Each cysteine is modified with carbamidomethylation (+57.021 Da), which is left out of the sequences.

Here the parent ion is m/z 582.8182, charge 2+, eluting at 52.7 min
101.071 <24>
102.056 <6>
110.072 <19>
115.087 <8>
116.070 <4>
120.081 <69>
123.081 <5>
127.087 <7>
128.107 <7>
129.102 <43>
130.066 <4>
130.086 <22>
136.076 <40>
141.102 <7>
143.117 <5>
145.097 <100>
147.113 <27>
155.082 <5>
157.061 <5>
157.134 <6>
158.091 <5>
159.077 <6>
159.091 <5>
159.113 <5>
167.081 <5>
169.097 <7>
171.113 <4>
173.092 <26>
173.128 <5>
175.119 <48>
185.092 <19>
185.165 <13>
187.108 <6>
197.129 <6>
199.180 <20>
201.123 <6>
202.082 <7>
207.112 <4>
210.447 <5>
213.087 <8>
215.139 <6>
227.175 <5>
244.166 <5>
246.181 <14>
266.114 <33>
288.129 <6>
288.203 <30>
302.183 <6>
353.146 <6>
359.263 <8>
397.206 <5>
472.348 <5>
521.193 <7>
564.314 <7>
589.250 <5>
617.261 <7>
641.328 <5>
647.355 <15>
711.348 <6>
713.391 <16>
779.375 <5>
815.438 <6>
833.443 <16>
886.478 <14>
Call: TADGSNFLIVK
Reliability: secure
Mass error: +2.8 ppm
Explained intensity: 37%
Bonds covered: 5 of 10
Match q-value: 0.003
Organism: Phaeodactylum tricornutum
Precursor neutral mass: 1163.622 Da
Order not fixed by the main ion series: T1-A2, D3-F7
Fragment matches: [(147.113, "y1"), (246.181, "y2"), (359.263, "y3"), (472.348, "y4"), (173.092, "b2"), (129.102, "y1-H2O"), (130.086, "y1-NH3"), (155.082, "b2-H2O"), (145.097, "a2"), (120.081, "immonium F")]

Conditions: Sampled organism(s): Phaeodactylum tricornutum. Sample conditions: strain: Pt1 CCMP2561; material: cells; time: 7 days. The protease used was trypsin. Mass spectrometer Q Exactive HF, fragmentation HCD.